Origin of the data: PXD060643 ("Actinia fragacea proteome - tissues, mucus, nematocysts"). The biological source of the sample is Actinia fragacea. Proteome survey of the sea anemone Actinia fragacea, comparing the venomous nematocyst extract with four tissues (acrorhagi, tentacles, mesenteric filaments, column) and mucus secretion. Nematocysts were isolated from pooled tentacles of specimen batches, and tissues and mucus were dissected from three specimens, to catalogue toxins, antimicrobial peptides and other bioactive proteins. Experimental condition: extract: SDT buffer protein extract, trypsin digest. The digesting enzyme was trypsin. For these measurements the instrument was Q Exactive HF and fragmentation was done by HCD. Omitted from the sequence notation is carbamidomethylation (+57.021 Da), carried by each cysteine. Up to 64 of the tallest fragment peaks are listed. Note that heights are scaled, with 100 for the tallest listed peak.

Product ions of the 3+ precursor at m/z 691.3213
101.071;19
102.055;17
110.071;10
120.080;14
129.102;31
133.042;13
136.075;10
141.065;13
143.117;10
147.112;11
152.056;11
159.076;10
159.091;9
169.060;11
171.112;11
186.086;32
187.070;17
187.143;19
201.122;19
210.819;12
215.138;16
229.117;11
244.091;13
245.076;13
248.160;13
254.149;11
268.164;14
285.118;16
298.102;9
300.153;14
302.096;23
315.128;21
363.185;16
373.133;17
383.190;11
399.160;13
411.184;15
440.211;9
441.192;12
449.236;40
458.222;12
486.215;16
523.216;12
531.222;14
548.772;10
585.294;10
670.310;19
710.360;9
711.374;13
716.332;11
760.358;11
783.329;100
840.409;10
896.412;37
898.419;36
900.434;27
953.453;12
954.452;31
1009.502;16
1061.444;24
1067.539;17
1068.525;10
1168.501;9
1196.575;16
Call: KAEQQMCQGILDGTLNHE (confidence 99%)
Modified residues: only the fixed ones | Formula: C84H138N26O31S2 | Monoisotopic mass: 2070.9463 Da | Backbone bonds with an ion: 9 of 17 | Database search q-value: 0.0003 | Protein: Aspartate aminotransferase (LOC116291719, A0A6P8HQA5) | Specificity: one end was not made by the enzyme | Residues whose order the peaks leave open: K1-Q5, L11-D12, G13-L15, H17-E18
Fragment matches:
101.071;19 (immonium Q)
102.055;17 (immonium E)
110.071;10 (immonium H)
120.080;14 (?)
129.102;31 (?)
133.042;13 (immonium C(cam))
136.075;10 (?)
141.065;13 (?)
143.117;10 (?)
147.112;11 (?)
152.056;11 (?)
159.076;10 (?)
159.091;9 (?)
169.060;11 (?)
171.112;11 (?)
186.086;32 (?)
187.070;17 (?)
187.143;19 (?)
201.122;19 (?)
210.819;12 (?)
215.138;16 (?)
229.117;11 (?)
244.091;13 (?)
245.076;13 (?)
248.160;13 (?)
254.149;11 (?)
268.164;14 (?)
285.118;16 (y2)
298.102;9 (?)
300.153;14 (?)
302.096;23 (?)
315.128;21 (?)
363.185;16 (?)
373.133;17 (?)
383.190;11 (?)
399.160;13 (y3)
411.184;15 (?)
440.211;9 (b4-NH3)
441.192;12 (?)
449.236;40 (?)
458.222;12 (?)
486.215;16 (?)
523.216;12 (?)
531.222;14 (b9^2)
548.772;10 (?)
585.294;10 (b5)
670.310;19 (y6)
710.360;9 (?)
711.374;13 (?)
716.332;11 (b6)
760.358;11 (?)
783.329;100 (?)
840.409;10 (?)
896.412;37 (?)
898.419;36 (y8)
900.434;27 (?)
953.453;12 (?)
954.452;31 (?)
1009.502;16 (?)
1061.444;24 (b9)
1067.539;17 (?)
1068.525;10 (y10)
1168.501;9 (?)
1196.575;16 (y11)